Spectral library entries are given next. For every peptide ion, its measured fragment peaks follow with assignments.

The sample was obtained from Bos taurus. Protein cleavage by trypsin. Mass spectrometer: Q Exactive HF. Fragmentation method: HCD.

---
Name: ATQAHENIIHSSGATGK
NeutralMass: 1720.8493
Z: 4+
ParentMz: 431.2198
mz_array: [145.097,147.113,155.082,159.076,166.062,172.108,173.092,175.119,186.124,192.078,195.077,200.140,204.135,209.104,212.104,215.980,216.007,230.114,240.098,244.093,267.109,292.138,304.126,305.182,320.137,343.018,357.178,361.028,363.679,372.685,376.221,410.216,433.242,440.189,449.181,450.898,474.579,494.237,511.589,520.274,550.945,563.224,565.271,589.297,598.295,607.307,648.308,665.324,666.836,675.321,675.842,676.313,678.345,681.297,693.333,711.355,726.356,744.364,788.407,789.401,794.384,804.367,857.442,907.467]
intensity_array: [55,32,15,15,7,8,34,7,16,6,12,9,39,21,11,30,15,18,7,9,8,6,15,26,9,6,6,15,6,25,6,6,21,6,8,7,9,8,21,33,6,11,14,15,6,100,6,6,6,12,12,24,6,14,13,6,20,73,6,16,16,8,11,10]
ann: ["a2","y1","b2-H2O","int TG",null,null,"b2",null,"y2-H2O",null,null,null,"y2","int AH","int TQ-H2O",null,null,"int TQ",null,"int EN","int HE",null,null,"y3",null,null,"int ENI",null,"y8-H2O²⁺","y8²⁺","y4",null,"y5",null,null,"y13³⁺","y14³⁺","int HENI",null,"y6","y16³⁺",null,null,"y7-H2O",null,"y7",null,null,"y13-H2O²⁺",null,"y13²⁺",null,null,null,null,"y14²⁺","y8-H2O","y8",null,null,null,null,"y9",null]
How sure: high, 99%

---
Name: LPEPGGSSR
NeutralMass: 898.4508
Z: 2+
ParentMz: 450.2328
mz_array: [140.071,147.113,155.082,158.092,167.081,171.076,171.149,173.129,175.119,183.112,183.149,185.092,196.145,197.128,199.108,209.092,211.144,212.103,213.087,214.156,217.173,217.199,224.140,225.125,226.119,227.103,232.140,234.144,262.150,272.172,274.187,280.643,299.139,304.113,311.183,317.192,331.212,337.186,340.188,375.234,393.690,441.766,442.241,460.254,463.224,487.301,503.296,515.262,520.238,527.256,557.271,558.303,560.278,574.295,586.295,588.343,613.334,649.280,659.387,673.364,689.323,702.387,737.358,786.374]
intensity_array: [6,13,7,10,5,5,11,6,38,6,17,7,11,14,25,7,17,5,4,5,11,7,5,6,5,38,5,5,8,5,5,17,43,7,5,7,10,35,9,6,7,4,7,7,12,7,8,4,7,4,8,5,100,51,12,9,4,7,19,72,17,17,18,9]
ann: [null,null,null,"y1-NH3",null,null,null,null,"y1",null,"a2",null,null,null,null,null,"b2","int PGG",null,null,null,null,null,null,null,null,null,null,"y2",null,null,"y6²⁺",null,null,null,null,null,null,"b3",null,"y8²⁺",null,null,null,"y5",null,null,null,null,null,null,null,"y6",null,null,null,null,null,null,null,"y7",null,null,"y8"]
How sure: high, 99%

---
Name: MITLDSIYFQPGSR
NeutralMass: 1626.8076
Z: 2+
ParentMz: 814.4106
mz_array: [159.091,172.115,175.118,187.144,197.128,215.116,215.139,216.483,217.137,217.161,233.164,235.145,245.132,261.159,298.139,302.152,304.116,310.211,314.152,316.148,319.172,328.169,330.166,346.180,399.193,413.257,416.161,416.225,431.267,441.250,461.208,484.274,494.258,502.284,510.274,512.271,527.260,528.281,530.223,544.285,556.281,574.289,625.303,643.309,644.304,644.409,661.321,674.327,675.329,691.352,756.395,854.415,856.458,965.483,967.496,1054.530,1064.547,1151.537,1156.665,1169.557,1282.641,1383.342,1383.689,1385.669]
intensity_array: [4,24,8,24,5,3,22,22,100,4,7,3,41,5,5,3,8,3,6,4,4,32,18,39,20,5,3,93,3,8,3,4,5,4,3,7,5,5,4,23,3,8,5,12,3,3,7,3,4,44,5,92,9,4,23,44,3,5,3,47,18,3,35,6]
ann: [null,null,"y1","int IT-CO","int IT-H2O",null,"int IT",null,"a2",null,null,null,"b2",null,"int LDS-H2O",null,null,null,null,"int LDS","y3","b3-H2O","int TLD","b3",null,null,null,"y4",null,"b4-H2O",null,null,null,null,null,null,"y5-NH3",null,null,"y5","b5-H2O","b5",null,"b6-H2O",null,null,"b6","y6-NH3",null,"y6","b7-H2O","y7",null,null,"y8","y9",null,"y10-H2O",null,"y10","y11",null,"y12",null]
How sure: high, 99%